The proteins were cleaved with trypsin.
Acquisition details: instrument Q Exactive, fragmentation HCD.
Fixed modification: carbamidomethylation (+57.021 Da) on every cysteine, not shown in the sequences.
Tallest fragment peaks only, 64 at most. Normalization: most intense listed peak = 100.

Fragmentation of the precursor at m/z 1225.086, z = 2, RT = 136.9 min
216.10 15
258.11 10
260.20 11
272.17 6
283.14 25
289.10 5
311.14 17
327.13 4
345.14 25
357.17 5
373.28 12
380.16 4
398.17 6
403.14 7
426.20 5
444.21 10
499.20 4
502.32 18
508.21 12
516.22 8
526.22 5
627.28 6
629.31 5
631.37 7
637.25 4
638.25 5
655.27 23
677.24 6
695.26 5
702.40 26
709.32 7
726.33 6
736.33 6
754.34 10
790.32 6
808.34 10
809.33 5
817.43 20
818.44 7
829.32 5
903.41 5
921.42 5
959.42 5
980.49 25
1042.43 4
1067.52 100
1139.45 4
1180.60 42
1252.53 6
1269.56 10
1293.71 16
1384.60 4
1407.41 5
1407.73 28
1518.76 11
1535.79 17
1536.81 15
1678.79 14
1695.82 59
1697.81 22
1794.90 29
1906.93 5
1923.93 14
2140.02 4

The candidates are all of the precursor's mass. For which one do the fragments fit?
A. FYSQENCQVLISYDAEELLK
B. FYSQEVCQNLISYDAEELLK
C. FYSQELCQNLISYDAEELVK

B; FYSQEVCQNLISYDAEELLK.

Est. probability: 0.99
Matched peaks: internal SQ 216.10, internal QE 258.11, y2+ 260.20, a2+ 283.14, internal CQ 289.10, b2+ 311.14, internal SQE-H2O 327.13, internal SQE 345.14, internal QEV 357.17, y3+ 373.28, b3-H2O+ 380.16, b3+ 398.17, internal CQN 403.14, internal SQEV 444.21, y4+ 502.32, internal CQNL 516.22, b4+ 526.22, a5+ 627.28, y5+ 631.37, b5-H2O+ 637.25, b5-NH3+ 638.25, b5+ 655.27, y6+ 702.40, b6-H2O+ 736.33, b6+ 754.34, y7+ 817.43, y8+ 980.49, b8+ 1042.43, y9+ 1067.52, b9-NH3+ 1139.45, y10+ 1180.60, b10-NH3+ 1252.53, b10+ 1269.56, y12+ 1407.73, y13-NH3+ 1518.76, y13+ 1535.79, y14-NH3+ 1678.79, y14+ 1695.82, y15+ 1794.90, y16+ 1923.93